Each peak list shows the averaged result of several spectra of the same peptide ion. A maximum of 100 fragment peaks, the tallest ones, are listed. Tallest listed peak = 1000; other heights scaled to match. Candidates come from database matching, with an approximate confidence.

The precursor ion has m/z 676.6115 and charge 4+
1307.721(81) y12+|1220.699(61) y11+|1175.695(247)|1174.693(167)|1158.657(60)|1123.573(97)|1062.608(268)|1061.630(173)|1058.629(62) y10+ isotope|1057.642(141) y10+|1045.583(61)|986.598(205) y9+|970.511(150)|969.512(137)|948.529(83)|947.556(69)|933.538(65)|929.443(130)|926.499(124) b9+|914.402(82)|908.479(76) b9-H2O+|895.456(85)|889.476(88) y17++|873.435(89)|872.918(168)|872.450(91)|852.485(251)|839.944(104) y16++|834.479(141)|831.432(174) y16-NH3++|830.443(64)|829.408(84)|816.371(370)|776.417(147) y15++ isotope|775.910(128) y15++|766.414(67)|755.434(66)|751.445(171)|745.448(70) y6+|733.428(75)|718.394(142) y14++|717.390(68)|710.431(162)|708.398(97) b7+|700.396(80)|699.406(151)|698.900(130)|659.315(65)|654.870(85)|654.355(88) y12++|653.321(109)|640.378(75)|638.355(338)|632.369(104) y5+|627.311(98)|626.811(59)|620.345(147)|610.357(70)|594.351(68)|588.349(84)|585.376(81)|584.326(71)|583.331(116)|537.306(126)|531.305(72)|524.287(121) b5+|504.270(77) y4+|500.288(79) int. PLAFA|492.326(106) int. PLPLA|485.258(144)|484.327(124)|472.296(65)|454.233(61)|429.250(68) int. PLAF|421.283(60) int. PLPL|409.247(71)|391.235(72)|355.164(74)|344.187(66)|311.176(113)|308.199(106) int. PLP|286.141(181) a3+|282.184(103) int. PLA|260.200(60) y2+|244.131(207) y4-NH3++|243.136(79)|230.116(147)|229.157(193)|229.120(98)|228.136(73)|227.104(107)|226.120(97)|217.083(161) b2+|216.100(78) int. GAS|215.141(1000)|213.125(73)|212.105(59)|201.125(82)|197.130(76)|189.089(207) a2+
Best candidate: SEPLPLAFAVQDGASYAGAILKDELK
Confidence in the match: confident
Competing matches: none found
Modifications: none | Chemical formula: C123H195N29O39 | Calculated mass: 2702.4167 Da | From protein: D-alanyl-D-alanine carboxypeptidase DacB (dacB, P24228) | Protein's organism: Escherichia coli | Order taken from the database: S1-E2, P3-P5, L6-A7, F8-A9, G13-A14, G18-I20, D23-E24, L25-K26

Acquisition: The sample analysed here came from Escherichia coli. The fragmentation method was HCD.